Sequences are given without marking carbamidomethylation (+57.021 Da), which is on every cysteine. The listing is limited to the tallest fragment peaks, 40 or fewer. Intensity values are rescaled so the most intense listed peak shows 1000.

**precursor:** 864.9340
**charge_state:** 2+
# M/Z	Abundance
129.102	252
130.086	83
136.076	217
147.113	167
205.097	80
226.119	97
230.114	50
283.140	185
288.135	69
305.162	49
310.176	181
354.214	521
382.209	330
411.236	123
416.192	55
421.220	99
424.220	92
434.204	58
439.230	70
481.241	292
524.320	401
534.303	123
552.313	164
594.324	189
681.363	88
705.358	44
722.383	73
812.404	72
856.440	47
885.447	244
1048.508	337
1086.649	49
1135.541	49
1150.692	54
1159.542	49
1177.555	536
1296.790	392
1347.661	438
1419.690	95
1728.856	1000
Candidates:
- KN(-17.03)GVGIEYYQLGNYK, 0.70
Neutral mass: 1727.853 Da
Peak labels: y_1 +K (147.113) | y_2 +Y (310.176) | y_3 +N (424.220) | y_4 +G (481.241) | y_5 +L (594.324) | y_6 +Q (722.383) | y_7 +Y (885.447) | y_8 +Y (1048.508) | y_9 +E (1177.555) | y_11 +GI (1347.661) | b_2 +KN(-17.03) (226.119) | b_3 +G (283.140) | b_4 +V (382.209) | b_5 +G (439.230) | b_6 +I (552.313) | b_7 +E (681.363) | b_10 +YYQ (1135.541) | b_13 +LGN (1419.690) | y_1-H2O (129.102) | y_1-NH3 (130.086) | y_6-NH3 (705.358) | y_9-H2O (1159.542) | b_5-H2O (421.220) | b_6-H2O (534.303) | a_4 (354.214) | a_5 (411.236) | a_6 (524.320) | p (1728.856) | immonium Y (136.076)

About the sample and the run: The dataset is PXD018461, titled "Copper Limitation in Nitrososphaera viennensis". The sample was obtained from Nitrososphaera viennensis EN76. Experimental condition: strain: EN76; material: cells; treatment: copper limitation (TETA chelator); time: 13 days; extract: TRIzol protein extract. Proteins were digested with trypsin. The spectra were recorded on Q Exactive Plus. Multiply charged fragments may be listed at their singly charged m/z, since the data were charge-deconvoluted.